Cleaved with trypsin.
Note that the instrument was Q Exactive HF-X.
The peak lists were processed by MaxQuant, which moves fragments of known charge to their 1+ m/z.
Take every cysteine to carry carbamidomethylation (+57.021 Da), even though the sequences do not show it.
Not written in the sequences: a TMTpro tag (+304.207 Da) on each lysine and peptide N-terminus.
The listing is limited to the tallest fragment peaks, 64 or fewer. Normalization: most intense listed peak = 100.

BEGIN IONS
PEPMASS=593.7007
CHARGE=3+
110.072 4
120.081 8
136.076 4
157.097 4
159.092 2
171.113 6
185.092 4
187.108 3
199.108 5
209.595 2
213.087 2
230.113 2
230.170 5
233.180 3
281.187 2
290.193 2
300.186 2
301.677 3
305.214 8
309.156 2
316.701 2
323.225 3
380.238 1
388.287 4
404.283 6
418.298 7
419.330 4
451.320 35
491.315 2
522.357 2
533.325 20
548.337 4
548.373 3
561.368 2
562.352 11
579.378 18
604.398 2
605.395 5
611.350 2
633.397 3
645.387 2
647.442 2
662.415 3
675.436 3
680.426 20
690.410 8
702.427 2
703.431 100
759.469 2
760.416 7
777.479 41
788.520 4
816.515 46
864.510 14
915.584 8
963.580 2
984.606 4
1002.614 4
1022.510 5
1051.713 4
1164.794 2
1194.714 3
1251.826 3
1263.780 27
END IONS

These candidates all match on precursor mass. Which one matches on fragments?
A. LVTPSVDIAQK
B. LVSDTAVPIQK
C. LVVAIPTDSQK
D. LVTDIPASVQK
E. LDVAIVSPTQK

E, which is LDVAIVSPTQK. How many b and y ions does each candidate match? 4 for A, 5 for B, 4 for C, 4 for D and 13 for E.

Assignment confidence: 0.99
Fragment ions: 157.097 is int. SP-CO, 171.113 is int. VA, 185.092 is int. SP, 187.108 is int. VS, 199.108 is int. PT, 230.113 is int. TQ, 290.193 is y2++, 305.214 is intact tag, 380.238 is y4-H2O++, 418.298 is b1, 451.320 is y1, 533.325 is b2, 561.368 is y2-H2O, 562.352 is y2-NH3, 579.378 is y2, 604.398 is a3, 662.415 is y3-H2O, 675.436 is a4, 680.426 is y3, 703.431 is b4, 759.469 is y4-H2O, 777.479 is y4, 788.520 is a5, 816.515 is b5, 864.510 is y5, 915.584 is b6, 963.580 is y6, 984.606 is b7-H2O, 1002.614 is b7